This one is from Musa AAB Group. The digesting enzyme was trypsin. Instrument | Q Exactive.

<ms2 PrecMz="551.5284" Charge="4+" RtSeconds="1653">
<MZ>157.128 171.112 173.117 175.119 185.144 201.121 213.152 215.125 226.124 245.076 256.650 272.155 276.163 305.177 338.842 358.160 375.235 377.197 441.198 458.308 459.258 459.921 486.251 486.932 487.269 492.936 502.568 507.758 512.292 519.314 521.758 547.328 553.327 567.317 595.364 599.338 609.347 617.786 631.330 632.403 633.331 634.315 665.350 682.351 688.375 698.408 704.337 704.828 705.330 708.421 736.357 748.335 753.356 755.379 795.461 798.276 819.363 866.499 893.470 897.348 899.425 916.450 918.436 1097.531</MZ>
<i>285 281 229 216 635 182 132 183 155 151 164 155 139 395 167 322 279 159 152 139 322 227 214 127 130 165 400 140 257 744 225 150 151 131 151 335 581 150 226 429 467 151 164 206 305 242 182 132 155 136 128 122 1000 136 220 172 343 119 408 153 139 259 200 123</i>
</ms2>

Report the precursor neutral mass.
2202.084 Da [(m/z − 1.00728) × 4].

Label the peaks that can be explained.
m/z 753.356: y13(2+)
m/z 609.347: y5
m/z 502.568: y13(3+)
m/z 305.177: y5(2+)
m/z 599.338: b5
m/z 358.160: int(LED)
m/z 375.235: y3
m/z 512.292: y4
m/z 698.408: b6
m/z 795.461: b7
m/z 175.119: y1
m/z 486.251: b4
m/z 256.650: y4(2+)
m/z 705.330: y12(2+) iso1
m/z 617.786: y10(2+)
m/z 276.163: y2
m/z 708.421: y6
m/z 704.828: y12(2+)
m/z 1097.531: y9
m/z 748.335: b13(2+)

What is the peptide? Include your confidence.
KLEDIVPSSHNC(cam)DVPHVTR (firm)

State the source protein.
Eukaryotic translation initiation factor 5A (GSMUA_164180.1, A0A8D7ADI4, Musa acuminata), residues 117 to 135 (shared; other genes: 12).

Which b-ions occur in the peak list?
b4, b5, b6, b7 and b13.

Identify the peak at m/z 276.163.
m/z 276.163 is y2: the last 2 residues (TR), charge 1+.